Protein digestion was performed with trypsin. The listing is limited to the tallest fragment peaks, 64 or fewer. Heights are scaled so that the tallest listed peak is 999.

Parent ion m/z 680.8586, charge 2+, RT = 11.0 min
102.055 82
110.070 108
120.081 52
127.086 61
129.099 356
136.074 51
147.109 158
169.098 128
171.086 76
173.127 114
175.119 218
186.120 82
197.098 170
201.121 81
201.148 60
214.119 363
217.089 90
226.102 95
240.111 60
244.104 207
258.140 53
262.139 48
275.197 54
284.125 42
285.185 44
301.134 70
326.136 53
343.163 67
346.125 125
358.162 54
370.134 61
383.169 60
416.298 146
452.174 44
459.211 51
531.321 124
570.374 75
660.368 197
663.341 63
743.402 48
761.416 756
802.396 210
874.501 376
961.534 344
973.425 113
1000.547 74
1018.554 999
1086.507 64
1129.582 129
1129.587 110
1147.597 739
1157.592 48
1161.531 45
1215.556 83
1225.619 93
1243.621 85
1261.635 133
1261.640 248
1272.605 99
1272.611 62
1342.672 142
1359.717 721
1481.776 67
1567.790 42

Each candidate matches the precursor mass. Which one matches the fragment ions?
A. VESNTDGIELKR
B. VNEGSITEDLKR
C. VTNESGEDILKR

B - VNEGSITEDLKR. b and y ions matched in the spectrum: 3 for A, 12 for B and 4 for C.

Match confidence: very high
Interpreted peaks: 102.06 imm(E) | 175.12 y(1) | 214.12 b(2) | 326.14 b(3)-NH3 | 343.16 b(3) | 346.13 int. TED | 358.16 int. EDL | 416.30 y(3) | 459.21 int. ITED | 531.32 y(4) | 660.37 y(5) | 743.40 y(6)-H2O | 761.42 y(6) | 874.50 y(7) | 961.53 y(8) | 1000.55 y(9)-H2O | 1018.55 y(9) | 1129.59 y(10)-H2O | 1147.60 y(10) | 1243.62 y(11)-H2O | 1261.64 y(11)